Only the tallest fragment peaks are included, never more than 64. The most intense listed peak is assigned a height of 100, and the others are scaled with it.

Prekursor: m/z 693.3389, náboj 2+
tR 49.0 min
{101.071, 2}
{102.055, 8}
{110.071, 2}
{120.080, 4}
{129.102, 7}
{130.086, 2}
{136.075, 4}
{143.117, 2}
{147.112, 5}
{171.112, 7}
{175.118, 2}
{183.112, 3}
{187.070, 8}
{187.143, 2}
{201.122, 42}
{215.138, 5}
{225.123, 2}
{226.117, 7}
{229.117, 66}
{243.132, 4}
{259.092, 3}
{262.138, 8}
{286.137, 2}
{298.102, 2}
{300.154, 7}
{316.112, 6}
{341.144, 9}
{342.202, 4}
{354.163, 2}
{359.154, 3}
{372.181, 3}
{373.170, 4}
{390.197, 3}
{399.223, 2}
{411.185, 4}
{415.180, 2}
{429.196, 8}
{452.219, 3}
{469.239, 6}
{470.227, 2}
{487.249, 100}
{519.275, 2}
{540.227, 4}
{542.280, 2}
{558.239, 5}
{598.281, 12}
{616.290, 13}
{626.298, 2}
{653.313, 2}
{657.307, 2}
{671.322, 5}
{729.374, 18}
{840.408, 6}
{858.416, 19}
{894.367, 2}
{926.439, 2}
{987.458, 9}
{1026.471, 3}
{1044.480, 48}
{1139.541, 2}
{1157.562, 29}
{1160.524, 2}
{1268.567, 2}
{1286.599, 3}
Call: VELGEELEPQDK (highly likely)
Modifications: none; Theoretical neutral mass: 1384.6722 Da; Precursor mass error: -6.4 ppm; Cleavages seen: 11 of 11; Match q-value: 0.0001; Measured neutral mass: 1384.663 Da
Peaks accounted for: 487.25 [y4]; 229.12 [b2]; 1044.48 [y9]; 201.12 [a2]; 1157.56 [y10]; 858.42 [y7]; 729.37 [y6]; 616.29 [y5]; 598.28 [y5-H2O]; 341.14 [int. PQD]; 987.46 [y8]; 187.07 [int. GE]; 429.20 [int. ELGE]; 262.14 [y2]; 102.06 [E immonium]; 226.12 [int. PQ]; 171.11 [int. LG]; 300.15 [int. ELG]; 129.10 [y1-H2O]; 469.24 [y4-H2O]; 316.11 [int. GEE]; 840.41 [y7-H2O]; 147.11 [y1]; 215.14 [int. EL-CO]; 342.20 [b3]; 243.13 [int. EL]; 373.17 [y3-NH3]; 1026.47 [y9-H2O]; 1286.60 [y11]; 259.09 [int. EE]; 390.20 [y3]; 101.07 [Q immonium]; 657.31 [b6]; 130.09 [y1-NH3]; 225.12 [int. EL-H2O]; 143.12 [int. LG-CO]; 470.23 [y4-NH3]; 298.10 [int. GEE-H2O]; 399.22 [b4]

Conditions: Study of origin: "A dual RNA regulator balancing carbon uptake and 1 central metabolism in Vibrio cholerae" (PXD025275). The sample under study is from Vibrio cholerae O1 biovar El Tor str. N16961. Sample conditions: material: cell lysate immunoprecipitate; genotype: wild type with SPA-tagged vcdP over-expression plasmid; treatment: anti-FLAG pull-down; medium: LB; time: mid-log phase. Enzymatic digestion was performed using trypsin. Spectra from Q Exactive Plus, fragmentation method HCD.